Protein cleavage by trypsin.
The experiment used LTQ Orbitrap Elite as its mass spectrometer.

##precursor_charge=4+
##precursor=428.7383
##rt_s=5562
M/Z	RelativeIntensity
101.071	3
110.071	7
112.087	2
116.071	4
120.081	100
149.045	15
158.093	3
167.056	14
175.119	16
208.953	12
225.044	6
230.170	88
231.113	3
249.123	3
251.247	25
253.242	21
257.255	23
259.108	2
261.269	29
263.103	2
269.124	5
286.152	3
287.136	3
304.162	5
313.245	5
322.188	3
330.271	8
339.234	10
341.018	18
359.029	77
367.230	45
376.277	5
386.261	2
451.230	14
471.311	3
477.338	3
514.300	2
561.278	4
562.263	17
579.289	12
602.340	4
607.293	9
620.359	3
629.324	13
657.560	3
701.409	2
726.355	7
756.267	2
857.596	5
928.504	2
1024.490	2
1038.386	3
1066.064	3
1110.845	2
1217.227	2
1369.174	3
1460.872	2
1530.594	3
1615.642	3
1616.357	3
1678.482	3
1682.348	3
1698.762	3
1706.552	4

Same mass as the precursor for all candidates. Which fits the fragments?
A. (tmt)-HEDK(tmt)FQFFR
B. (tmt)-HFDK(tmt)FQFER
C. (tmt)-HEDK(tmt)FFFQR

Pick B, (tmt)-HFDK(tmt)FQFER. Matched b and y fragment ions: 3 for A, 8 for B and 2 for C.

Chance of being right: 0.99
Peak labels: 120.081 -> imm(F); 230.170 -> intact tag; 367.230 -> b1+; 562.263 -> y4-NH3+; 175.119 -> y1+; 451.230 -> y3+; 629.324 -> b3+; 579.289 -> y4+; 339.234 -> a1+; 110.071 -> imm(H); 726.355 -> y5+; 304.162 -> y2+; 561.278 -> y4-H2O+; 158.093 -> y1-NH3+; 620.359 -> int FDK(tmt); 287.136 -> y2-NH3+; 286.152 -> y2-H2O+; 101.071 -> imm(Q); 112.087 -> imm(R-NH3); 514.300 -> b2+